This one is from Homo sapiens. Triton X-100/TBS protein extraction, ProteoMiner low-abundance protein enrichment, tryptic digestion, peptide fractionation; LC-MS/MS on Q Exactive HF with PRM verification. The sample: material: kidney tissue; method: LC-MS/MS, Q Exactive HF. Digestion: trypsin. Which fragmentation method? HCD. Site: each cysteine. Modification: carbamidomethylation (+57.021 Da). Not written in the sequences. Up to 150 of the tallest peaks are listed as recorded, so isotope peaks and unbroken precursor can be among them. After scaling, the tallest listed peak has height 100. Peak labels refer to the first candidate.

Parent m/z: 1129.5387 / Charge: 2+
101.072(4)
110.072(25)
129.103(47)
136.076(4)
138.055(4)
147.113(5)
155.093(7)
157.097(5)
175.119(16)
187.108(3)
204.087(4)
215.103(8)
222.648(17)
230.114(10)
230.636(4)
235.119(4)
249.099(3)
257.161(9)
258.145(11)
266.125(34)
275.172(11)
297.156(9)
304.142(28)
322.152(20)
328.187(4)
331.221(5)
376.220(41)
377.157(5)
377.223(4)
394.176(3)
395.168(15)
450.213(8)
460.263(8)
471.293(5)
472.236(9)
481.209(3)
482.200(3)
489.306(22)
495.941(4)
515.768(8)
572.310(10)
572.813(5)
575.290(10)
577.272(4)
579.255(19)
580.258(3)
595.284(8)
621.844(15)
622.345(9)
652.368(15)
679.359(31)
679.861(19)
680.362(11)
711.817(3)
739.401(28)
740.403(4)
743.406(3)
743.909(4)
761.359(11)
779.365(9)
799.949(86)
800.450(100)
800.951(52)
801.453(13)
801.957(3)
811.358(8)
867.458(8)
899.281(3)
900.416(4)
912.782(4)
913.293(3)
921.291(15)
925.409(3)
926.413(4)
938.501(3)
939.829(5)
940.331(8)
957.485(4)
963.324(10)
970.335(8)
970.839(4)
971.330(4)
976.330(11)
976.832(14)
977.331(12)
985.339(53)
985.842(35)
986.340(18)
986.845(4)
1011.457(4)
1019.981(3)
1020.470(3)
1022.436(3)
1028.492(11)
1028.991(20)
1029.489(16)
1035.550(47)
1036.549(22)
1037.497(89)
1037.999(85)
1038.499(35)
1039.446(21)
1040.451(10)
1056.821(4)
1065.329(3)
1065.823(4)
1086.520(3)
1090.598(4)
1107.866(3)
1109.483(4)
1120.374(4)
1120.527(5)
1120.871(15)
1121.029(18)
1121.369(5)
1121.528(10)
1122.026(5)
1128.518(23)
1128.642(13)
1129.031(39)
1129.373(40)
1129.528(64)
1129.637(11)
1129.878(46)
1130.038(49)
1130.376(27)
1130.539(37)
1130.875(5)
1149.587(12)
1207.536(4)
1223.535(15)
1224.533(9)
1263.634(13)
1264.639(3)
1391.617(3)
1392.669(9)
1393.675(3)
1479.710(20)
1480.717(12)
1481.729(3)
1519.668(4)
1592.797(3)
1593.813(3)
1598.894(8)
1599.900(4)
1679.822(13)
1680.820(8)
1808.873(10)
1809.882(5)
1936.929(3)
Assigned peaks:
1037.50	y18++
1038.00	y18++ M+1
129.10	y1-H2O
1035.55	y9
376.22	y3
1038.50	y18++ M+2
266.13	internal-HQ
304.14	b3-H2O
739.40	y6
110.07	immonium H
489.31	y4
1036.55	y9 M+1
1479.71	y13
1028.99	y18-NH3++
322.15	b3
579.26	b5
1121.03	p-NH3++
1029.49	y18-NH3++ M+1
1223.54	b11
652.37	y5
395.17	internal-HQE
1679.82	y15
1263.63	y11
1149.59	y10
1480.72	y13 M+1
761.36	b7-H2O
1028.49	y18-H2O++
258.15	y2-NH3
275.17	y2
1121.53	p-NH3++ M+1
1808.87	y16
230.11	internal-TQ
575.29	y10++
257.16	y2-H2O
1224.53	b11 M+1
779.37	b7
1392.67	y12
297.16	internal-PAQ
1680.82	y15 M+1
867.46	y7
450.21	b4
157.10	a2
377.16	internal-HQE-H2O
1122.03	p-NH3++ M+2
471.29	y4-H2O
147.11	y1
1809.88	y16 M+1
1120.53	p-H2O++
740.40	y6 M+1
377.22	y3 M+1
101.07	immonium Q
1109.48	b10
1519.67	b14
235.12	internal-PH
136.08	immonium Y
580.26	b5 M+1
482.20	internal-HQES
1393.68	y12 M+1
1592.80	y14
1391.62	b13
1481.73	y13 M+2
938.50	y8
1936.93	y17
1264.64	y11 M+1
1593.81	y14 M+1
Rank 1: SPHQESLSENNPAQSYLTQK (high)
Matched intensity: 45%
Backbone bonds with an ion: 18 of 19
From protein: Tyrosine-protein phosphatase non-receptor type 3 (PTPN3, P26045)
Protein positions: 434-453
Species: Homo sapiens